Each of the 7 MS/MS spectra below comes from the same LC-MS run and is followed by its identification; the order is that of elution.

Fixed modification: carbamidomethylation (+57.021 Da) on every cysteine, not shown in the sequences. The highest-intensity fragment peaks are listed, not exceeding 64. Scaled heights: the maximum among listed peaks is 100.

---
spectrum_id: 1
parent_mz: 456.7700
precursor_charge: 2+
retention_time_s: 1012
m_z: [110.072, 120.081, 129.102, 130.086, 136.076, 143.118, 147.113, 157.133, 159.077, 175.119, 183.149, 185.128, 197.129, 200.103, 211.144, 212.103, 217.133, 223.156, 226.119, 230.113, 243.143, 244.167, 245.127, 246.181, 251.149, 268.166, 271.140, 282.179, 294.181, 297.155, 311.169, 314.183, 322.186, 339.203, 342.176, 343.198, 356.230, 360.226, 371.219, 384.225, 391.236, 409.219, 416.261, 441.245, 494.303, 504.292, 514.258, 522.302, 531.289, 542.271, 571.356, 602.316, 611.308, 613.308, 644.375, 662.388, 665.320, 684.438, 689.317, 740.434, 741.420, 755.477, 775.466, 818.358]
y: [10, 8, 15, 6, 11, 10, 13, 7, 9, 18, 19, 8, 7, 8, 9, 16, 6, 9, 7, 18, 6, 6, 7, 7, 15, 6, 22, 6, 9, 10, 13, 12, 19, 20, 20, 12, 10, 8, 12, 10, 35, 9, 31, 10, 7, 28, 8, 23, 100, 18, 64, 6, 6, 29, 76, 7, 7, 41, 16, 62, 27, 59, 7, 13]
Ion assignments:
H immonium 110.072
F immonium 120.081
y1-H2O+ 129.102
y1-NH3+ 130.086
y1+ 147.113
a2+ 223.156
b2+ 251.149
y2+ 294.181
b3+ 322.186
y3+ 391.236
b4+ 409.219
b5-H2O+ 504.292
b5+ 522.302
y6-H2O+ 644.375
y6+ 662.388
y7+ 775.466
Top candidate: HLASIPFK (almost certain)
PTMs: none
Order taken from the database: none

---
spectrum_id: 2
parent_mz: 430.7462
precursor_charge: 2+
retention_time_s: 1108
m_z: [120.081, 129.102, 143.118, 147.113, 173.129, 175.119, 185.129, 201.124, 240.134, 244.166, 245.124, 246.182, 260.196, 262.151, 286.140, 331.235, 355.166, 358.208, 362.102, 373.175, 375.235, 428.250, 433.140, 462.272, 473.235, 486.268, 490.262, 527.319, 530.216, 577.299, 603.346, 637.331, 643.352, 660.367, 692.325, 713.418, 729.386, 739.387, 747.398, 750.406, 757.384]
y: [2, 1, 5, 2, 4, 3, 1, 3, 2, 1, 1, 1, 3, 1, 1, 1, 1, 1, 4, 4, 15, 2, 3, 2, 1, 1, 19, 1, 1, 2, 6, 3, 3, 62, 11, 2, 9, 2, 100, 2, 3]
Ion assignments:
a2+ 173.129
y1+ 175.119
b2+ 201.124
b3-H2O+ 240.134
y2-NH3+ 245.124
y2+ 262.151
internal-GID 286.140
y3-NH3+ 358.208
internal-SGID 373.175
y3+ 375.235
y4-NH3+ 473.235
y4+ 490.262
y5+ 603.346
y6+ 660.367
y7-H2O+ 729.386
y7+ 747.398
Top candidate: LSGIDLSR (almost certain)
PTMs: none
Order taken from the database: none

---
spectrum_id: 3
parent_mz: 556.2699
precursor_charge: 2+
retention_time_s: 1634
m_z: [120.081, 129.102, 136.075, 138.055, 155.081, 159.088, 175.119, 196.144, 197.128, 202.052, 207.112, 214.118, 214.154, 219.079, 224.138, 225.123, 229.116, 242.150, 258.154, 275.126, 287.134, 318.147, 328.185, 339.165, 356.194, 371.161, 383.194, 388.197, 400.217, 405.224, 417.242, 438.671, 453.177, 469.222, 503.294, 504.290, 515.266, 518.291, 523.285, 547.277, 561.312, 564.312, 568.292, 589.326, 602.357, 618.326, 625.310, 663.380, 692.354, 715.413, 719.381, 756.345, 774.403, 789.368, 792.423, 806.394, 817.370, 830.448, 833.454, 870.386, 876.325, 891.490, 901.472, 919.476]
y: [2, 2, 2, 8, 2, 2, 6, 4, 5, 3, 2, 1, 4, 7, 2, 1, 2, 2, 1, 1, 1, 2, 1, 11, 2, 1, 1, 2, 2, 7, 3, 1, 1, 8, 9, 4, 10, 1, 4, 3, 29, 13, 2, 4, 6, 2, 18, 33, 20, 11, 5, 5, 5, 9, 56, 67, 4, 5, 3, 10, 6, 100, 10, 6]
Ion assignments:
F immonium 120.081
y1+ 175.119
a2+ 214.154
b2-H2O+ 224.138
b2-NH3+ 225.123
b2+ 242.150
y2-CH4SO+ 258.154
b3-NH3+ 339.165
b3+ 356.194
y3-CH4SO+ 405.224
y3+ 469.222
y4-CH4SO+ 504.290
precursor-H2O++ 547.277
y5-CH4SO+ 561.312
y4+ 568.292
y5+ 625.310
y6-CH4SO+ 692.354
y6+ 756.345
y7-CH4SO+ 806.394
y7+ 870.386
y8-CH4SO+ 919.476
Top candidate: QLNMGVFM[Oxidation]R (highly likely)
PTMs: oxidation on M8
Order taken from the database: Q1-L2, F7-M8

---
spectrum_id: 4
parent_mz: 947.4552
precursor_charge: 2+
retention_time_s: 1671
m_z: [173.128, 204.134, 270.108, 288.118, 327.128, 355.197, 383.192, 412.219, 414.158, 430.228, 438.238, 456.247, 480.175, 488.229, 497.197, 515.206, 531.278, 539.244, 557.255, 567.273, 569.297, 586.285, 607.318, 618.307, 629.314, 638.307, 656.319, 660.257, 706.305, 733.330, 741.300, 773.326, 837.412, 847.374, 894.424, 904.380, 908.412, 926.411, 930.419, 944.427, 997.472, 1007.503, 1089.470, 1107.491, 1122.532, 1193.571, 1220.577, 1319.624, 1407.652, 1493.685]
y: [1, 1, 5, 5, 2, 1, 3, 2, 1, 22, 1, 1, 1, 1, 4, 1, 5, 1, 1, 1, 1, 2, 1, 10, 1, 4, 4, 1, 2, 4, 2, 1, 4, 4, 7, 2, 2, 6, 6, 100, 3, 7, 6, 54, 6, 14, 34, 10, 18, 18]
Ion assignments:
y2+ 204.134
b3-H2O+ 270.108
b3+ 288.118
internal-PND 327.128
b4-H2O+ 383.192
y4-H2O+ 412.219
internal-PNDS 414.158
y4+ 430.228
b5+ 488.229
internal-PNDST 515.206
y5+ 531.278
b6-H2O+ 557.255
y6+ 618.307
b7-H2O+ 656.319
y7+ 733.330
y8+ 847.374
y9-H2O+ 926.411
y9+ 944.427
y10-H2O+ 1089.470
y10+ 1107.491
y11+ 1220.577
y12+ 1319.624
y14+ 1493.685
Top candidate: AESISSVLYPNDSTPEGK (almost certain)
PTMs: none
Order taken from the database: A1-S3, P15-E16, G17-K18

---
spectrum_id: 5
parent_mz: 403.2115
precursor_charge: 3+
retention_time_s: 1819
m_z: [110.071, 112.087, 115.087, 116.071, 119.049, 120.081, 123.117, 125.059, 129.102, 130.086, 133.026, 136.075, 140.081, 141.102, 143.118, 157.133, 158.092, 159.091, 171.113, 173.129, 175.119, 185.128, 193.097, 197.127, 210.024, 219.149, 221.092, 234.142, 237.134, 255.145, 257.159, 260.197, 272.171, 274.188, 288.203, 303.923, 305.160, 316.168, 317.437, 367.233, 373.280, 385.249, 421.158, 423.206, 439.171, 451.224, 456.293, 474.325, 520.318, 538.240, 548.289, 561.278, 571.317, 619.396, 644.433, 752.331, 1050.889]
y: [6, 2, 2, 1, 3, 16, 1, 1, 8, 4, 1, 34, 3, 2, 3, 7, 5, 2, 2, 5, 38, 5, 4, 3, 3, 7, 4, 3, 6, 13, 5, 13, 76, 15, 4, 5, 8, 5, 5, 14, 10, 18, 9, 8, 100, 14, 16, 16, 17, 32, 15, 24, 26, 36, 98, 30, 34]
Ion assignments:
H immonium 110.071
R-NH3 immonium 112.087
internal-AI-CO 157.133
y1-NH3+ 158.092
W immonium 159.091
y1+ 175.119
internal-AI 185.128
internal-HV 237.134
y2-NH3+ 255.145
y7+++ 257.159
y2+ 272.171
b3-H2O+ 421.158
b3+ 439.171
y4+ 456.293
b4+ 538.240
y5+ 571.317
b6+ 752.331
Top candidate: DWHVVDAIPR (almost certain)
PTMs: none
Order taken from the database: D1-H3, A7-I8

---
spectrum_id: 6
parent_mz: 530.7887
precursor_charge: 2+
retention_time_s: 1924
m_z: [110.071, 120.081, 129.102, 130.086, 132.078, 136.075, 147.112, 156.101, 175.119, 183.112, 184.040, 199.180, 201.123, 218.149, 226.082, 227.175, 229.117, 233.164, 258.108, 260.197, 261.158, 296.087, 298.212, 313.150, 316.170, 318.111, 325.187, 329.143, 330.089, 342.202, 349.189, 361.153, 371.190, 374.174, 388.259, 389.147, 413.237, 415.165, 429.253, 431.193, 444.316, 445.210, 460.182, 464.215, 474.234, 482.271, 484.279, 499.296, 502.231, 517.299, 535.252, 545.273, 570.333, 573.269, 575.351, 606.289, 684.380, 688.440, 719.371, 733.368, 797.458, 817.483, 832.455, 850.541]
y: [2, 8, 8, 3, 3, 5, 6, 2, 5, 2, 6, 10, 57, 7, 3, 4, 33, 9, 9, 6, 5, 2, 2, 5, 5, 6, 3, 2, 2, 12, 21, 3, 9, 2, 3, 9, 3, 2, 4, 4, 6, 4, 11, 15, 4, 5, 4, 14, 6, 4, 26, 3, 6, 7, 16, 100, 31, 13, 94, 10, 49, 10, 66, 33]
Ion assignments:
y1-H2O+ 129.102
y1-NH3+ 130.086
y1+ 147.112
internal-IL-CO 199.180
a2+ 201.123
y2+ 218.149
internal-IL 227.175
b2+ 229.117
internal-AAD 258.108
internal-LLA 298.212
internal-ADM 318.111
b3+ 342.202
y3+ 349.189
internal-LAAD 371.190
internal-AADM 389.147
y4+ 464.215
y5+ 535.252
y6+ 606.289
y7+ 719.371
y8+ 832.455
Top candidate: DILLAADMAK (almost certain)
PTMs: none
Order taken from the database: D1-I2

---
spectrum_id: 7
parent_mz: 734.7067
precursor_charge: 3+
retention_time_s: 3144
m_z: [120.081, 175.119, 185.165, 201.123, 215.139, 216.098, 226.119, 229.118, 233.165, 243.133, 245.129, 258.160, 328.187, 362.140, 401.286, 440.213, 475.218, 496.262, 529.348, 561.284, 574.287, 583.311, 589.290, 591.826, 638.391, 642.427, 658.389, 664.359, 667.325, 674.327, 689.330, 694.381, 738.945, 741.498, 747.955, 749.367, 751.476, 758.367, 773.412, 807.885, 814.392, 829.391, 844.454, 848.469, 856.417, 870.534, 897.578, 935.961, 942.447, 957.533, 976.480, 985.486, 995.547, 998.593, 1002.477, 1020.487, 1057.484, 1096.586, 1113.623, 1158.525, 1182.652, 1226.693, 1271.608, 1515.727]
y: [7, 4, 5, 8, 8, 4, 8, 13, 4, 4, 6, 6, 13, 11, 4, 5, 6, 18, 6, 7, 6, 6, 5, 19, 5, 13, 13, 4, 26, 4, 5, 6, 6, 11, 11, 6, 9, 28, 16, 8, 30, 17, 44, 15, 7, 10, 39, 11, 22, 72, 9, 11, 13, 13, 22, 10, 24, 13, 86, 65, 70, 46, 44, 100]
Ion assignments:
F immonium 120.081
y1+ 175.119
a2+ 185.165
b3+ 328.187
internal-DVM[Oxidation] 362.140
internal-LDVM[Oxidation] 475.218
y4+ 496.262
b5+ 574.287
y6+ 667.325
y13-H2O++ 749.367
y13++ 758.367
y7+ 814.392
y8+ 942.447
y9+ 1057.484
y10+ 1158.525
y11+ 1271.608
y13+ 1515.727
Top candidate: VLDVM[Oxidation]LPFLTDQFGNPHSR (almost certain)
PTMs: oxidation on M5
Order taken from the database: V1-D3, V4-M5, P7-F8, G14-N15, P16-S18

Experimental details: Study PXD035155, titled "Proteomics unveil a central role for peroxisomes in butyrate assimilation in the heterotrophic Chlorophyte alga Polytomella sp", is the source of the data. The material is from Polytomella sp. SAG 198.80. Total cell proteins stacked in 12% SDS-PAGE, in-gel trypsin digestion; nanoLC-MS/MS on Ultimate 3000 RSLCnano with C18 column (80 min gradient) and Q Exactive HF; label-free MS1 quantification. Recorded for this sample: strain: SAG 198.80; material: cells; medium: HBP medium with butyrate (1 gC/L); time: exponential growth phase. Protein cleavage by trypsin. Acquired on Q Exactive HF.